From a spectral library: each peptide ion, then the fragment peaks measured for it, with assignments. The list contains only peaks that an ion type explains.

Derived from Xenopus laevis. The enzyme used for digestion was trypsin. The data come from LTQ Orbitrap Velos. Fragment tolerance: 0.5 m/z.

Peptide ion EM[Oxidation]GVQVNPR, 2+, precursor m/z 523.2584
272.21|656 (y2);277.16|37 (b2);307.37|25 (y5^2);316.17|78 (b3-H2O)
386.27|990 (y3);415.16|586 (b4-H2O);416.18|118 (b4-H2O M+1);433.21|80 (b4)
485.26|498 (y4);486.27|137 (y4 M+1);514.22|141 (p-H2O^2);543.14|334 (b5-H2O)
596.24|34 (y5-NH3);613.33|1000 (y5);614.32|408 (y5 M+1);642.23|713 (b6-H2O)
643.22|234 (b6-H2O M+1);660.26|46 (b6);756.37|211 (b7-H2O);769.43|160 (y7)
770.51|70 (y7 M+1);774.50|33 (b7)
How sure: confident

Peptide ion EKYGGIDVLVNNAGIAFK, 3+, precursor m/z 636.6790
258.23|30 (b2);294.30|157 (y2);360.60|37 (y7^2);365.33|441 (y3)
366.35|83 (y3 M+1);417.68|123 (y8^2);432.04|90 (b8^2);467.18|263 (y9^2)
479.44|122 (b9-H2O^2);488.36|302 (b9^2);523.87|584 (y10^2);528.75|222 (b10-H2O^2)
535.31|440 (y5 or b5);606.30|289 (y6);687.50|219 (b13^2 or y13^2);720.50|289 (y7)
808.07|227 (b16^2);834.44|1000 (y8);835.48|575 (y8 M+1);862.28|295 (b8)
933.45|460 (y9);934.50|264 (y9 M+1);957.48|211 (b9-H2O);958.49|107 (b9-H2O M+1)
975.48|258 (b9);976.53|117 (b9 M+1);1046.54|66 (y10);1056.51|29 (b10-H2O)
1074.50|54 (b10)
How sure: confident

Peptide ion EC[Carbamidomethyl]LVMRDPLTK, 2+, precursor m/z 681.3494
230.25|23 (y2-H2O);248.22|80 (y2);290.14|16 (b2);440.36|52 (y4-H2O)
458.32|868 (y4);459.31|145 (y4 M+1);672.33|298 (p-H2O^2);729.55|38 (y6)
730.67|23 (y6 M+1);789.54|24 (b6);886.43|120 (b7-H2O);904.39|1000 (b7)
905.39|380 (b7 M+1);1072.58|21 (y9);1114.53|85 (b9);1115.54|39 (b9 M+1)
1197.57|26 (b10-H2O)
How sure: confident